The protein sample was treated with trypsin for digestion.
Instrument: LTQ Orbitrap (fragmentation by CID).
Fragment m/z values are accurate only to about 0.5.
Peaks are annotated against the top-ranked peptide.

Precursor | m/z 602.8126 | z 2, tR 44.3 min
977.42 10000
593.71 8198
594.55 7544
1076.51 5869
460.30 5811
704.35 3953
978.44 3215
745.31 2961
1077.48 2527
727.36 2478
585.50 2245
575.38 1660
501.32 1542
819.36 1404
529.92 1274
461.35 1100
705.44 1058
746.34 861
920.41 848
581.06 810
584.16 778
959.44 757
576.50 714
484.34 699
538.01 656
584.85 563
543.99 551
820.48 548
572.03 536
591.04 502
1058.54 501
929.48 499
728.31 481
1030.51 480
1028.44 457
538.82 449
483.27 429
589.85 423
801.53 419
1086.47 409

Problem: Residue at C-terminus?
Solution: The residue is arginine (R).

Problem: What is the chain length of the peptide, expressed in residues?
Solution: Residue count: 11.

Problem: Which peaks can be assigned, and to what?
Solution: y4+ 460.30, y4+ isotope 461.35, b5-H2O+ 483.27, b5-NH3+ 484.34, b5+ 501.32, y10-H2O++ 529.92, y5+ 575.38, y5+ isotope 576.50, precursor-H2O++ 593.71, y6+ 704.35, y6+ isotope 705.44, b7-H2O+ 727.36, b7+ 745.31, b7+ isotope 746.34, y7+ 819.36, y7+ isotope 820.48, y8+ 920.41, b9+ 929.48, y9-H2O+ 959.44, y9+ 977.42, y9+ isotope 978.44, b10+ 1030.51, y10-H2O+ 1058.54, y10+ 1076.51, y10+ isotope 1077.48

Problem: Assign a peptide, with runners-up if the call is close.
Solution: KVGTDEDALTR, firm

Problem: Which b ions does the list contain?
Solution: b5, b7, b9 and b10.